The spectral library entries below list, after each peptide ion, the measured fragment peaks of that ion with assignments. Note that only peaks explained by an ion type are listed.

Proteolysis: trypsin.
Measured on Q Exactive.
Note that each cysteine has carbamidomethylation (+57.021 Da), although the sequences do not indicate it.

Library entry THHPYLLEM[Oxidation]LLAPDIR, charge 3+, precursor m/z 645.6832
136.08 28 imm. Y
175.12 15 y1
233.13 14 int. PY-CO
239.12 17 b2
250.65 20 y4^2+
261.13 15 int. PY
288.20 100 y2
376.17 20 b3
496.25 17 b8^2+
500.29 37 y4
569.77 30 b9^2+
570.27 31 b9^2+ 13C
571.32 55 y5
684.41 52 y6
749.38 28 b6
Chance of being right: 99%

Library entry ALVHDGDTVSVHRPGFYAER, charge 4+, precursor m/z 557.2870
157.13 18 a2
175.12 26 y1
185.13 12 b2
283.15 43 int. FY-CO
311.14 18 int. FY
421.26 12 b4
425.14 11 int. HDGD
498.26 13 y8^2+
566.79 47 y9^2+
616.32 25 y10^2+
659.84 100 y11^2+
708.34 17 b7
709.37 26 y12^2+
791.38 22 b8-H2O
809.39 22 b8
839.41 26 y7
845.91 13 y15^2+
Chance of being right: 99%

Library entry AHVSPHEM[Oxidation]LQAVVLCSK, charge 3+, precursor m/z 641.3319
147.11 25 y1
181.11 21 a2
209.10 100 b2
234.15 20 y2
308.17 23 b3
394.18 34 y3
453.21 21 b8^2+
507.26 32 y4
509.75 25 b9^2+
573.77 34 b10^2+
606.34 25 y5
609.29 41 b11^2+
705.40 22 y6
764.39 21 y13^2+
776.44 32 y7
Chance of being right: 99%